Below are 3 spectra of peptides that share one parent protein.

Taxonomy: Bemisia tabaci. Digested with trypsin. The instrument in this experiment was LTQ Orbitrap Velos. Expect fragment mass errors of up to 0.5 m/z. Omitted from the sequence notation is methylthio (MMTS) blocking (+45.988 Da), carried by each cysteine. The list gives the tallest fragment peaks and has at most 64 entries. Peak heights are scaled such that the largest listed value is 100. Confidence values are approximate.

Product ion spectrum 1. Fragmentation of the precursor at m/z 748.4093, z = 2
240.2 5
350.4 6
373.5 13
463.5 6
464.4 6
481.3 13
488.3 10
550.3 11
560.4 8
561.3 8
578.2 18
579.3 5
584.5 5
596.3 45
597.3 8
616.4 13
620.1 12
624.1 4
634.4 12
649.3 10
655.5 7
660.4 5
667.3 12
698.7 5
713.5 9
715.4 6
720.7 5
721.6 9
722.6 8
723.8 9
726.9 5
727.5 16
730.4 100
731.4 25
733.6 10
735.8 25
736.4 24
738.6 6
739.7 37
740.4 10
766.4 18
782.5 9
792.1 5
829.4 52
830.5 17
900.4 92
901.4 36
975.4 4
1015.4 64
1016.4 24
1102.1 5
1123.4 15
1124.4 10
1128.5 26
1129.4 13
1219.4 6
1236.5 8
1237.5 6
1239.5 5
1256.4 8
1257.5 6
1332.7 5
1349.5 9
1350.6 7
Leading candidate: [Gln->pyro-Glu]-QKQLDAVNQDLLK (high, 99%)
Ion assignments: 730.4 (y(6)); 900.4 (y(8)); 1015.4 (y(9)); 829.4 (y(7)); 596.3 (b(5)); 739.7 (parent-H2O^2+); 901.4 (y(8) isotope); 1128.5 (y(10)); 731.4 (y(6) isotope); 1016.4 (y(9) isotope); 578.2 (b(5)-H2O); 766.4 (b(7)); 830.5 (y(7) isotope); 1123.4 (b(10)); 1129.4 (y(10) isotope); 481.3 (b(4)); 616.4 (y(5)); 667.3 (b(6)); 488.3 (y(4)); 649.3 (b(6)-H2O); 1124.4 (b(10) isotope); 740.4 (parent-NH3^2+); 1236.5 (b(11)); 597.3 (b(5) isotope); 1237.5 (b(11) isotope); 240.2 (b(2)); 1332.7 (b(12)-NH3)

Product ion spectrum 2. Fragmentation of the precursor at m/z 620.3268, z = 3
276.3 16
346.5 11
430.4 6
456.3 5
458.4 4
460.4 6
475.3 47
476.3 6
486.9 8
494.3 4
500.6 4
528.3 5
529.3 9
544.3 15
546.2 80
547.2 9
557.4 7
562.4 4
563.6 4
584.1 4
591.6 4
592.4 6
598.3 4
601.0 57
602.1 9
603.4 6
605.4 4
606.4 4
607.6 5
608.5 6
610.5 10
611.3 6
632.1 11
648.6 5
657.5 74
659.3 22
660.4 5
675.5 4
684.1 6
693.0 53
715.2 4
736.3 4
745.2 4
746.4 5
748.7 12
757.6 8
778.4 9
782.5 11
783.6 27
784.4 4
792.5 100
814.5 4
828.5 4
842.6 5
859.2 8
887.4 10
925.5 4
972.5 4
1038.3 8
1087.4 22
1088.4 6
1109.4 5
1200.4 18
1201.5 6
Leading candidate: FQPSTANLLDLLAENGR (high, 99%)
Ion assignments: 792.5 (y(15)^2+); 546.2 (y(5)); 657.5 (b(12)^2+); 601.0 (b(11)^2+); 693.0 (b(13)^2+); 475.3 (y(4)); 783.6 (y(15)-H2O^2+); 1087.4 (b(10)); 659.3 (y(6)); 1200.4 (b(11)); 276.3 (b(2)); 544.3 (b(10)^2+); 748.7 (b(14)-H2O^2+); 632.1 (b(6)); 887.4 (y(8)); 529.3 (y(5)-NH3); 547.2 (y(5) isotope); 859.2 (b(8)); 757.6 (b(14)^2+); 486.9 (b(9)^2+); 557.4 (y(10)^2+); 430.4 (b(8)^2+); 476.3 (y(4) isotope); 1088.4 (b(10) isotope); 1201.5 (b(11) isotope); 746.4 (b(7)); 660.4 (y(6) isotope); 528.3 (y(5)-H2O); 972.5 (b(9)); 814.5 (b(15)^2+)

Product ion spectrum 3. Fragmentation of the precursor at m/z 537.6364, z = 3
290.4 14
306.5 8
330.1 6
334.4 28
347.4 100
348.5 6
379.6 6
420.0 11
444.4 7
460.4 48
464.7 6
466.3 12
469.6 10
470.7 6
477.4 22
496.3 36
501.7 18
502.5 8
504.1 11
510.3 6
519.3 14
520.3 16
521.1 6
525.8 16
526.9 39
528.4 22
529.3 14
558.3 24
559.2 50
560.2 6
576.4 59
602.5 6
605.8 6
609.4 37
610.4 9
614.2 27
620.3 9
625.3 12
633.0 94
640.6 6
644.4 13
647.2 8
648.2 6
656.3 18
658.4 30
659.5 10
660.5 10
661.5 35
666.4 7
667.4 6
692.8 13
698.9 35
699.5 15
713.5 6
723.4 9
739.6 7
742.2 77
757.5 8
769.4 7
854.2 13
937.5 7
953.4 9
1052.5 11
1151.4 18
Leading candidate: VDPAIIGGMVVVIGDR (high, 99%)
Ion assignments: 347.4 (y(3)); 633.0 (b(13)^2+); 576.4 (b(12)^2+); 559.2 (y(5)); 460.4 (y(4)); 526.9 (b(11)^2+); 609.4 (b(6)); 496.3 (b(5)); 698.9 (y(14)^2+); 661.5 (b(14)^2+); 658.4 (y(6)); 558.3 (y(11)^2+); 477.4 (b(10)^2+); 501.7 (y(10)^2+); 290.4 (y(2)); 1052.5 (b(11)); 659.5 (y(6) isotope); 953.4 (b(10)); 610.4 (b(6) isotope); 723.4 (b(8)); 757.5 (y(7)); 666.4 (b(7)); 739.6 (y(7)-H2O); 560.2 (y(5) isotope)

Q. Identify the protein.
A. Oligomycin sensitivity conferral protein (BEMITA_LOCUS4477, A0A9P0A8A5).

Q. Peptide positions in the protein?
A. QKQLDAVNQDLLK (47-59), FQPSTANLLDLLAENGR (97-113), VDPAIIGGMVVVIGDR (173-188).

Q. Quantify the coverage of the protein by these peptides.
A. Out of 209 residues, 46; that is 22%.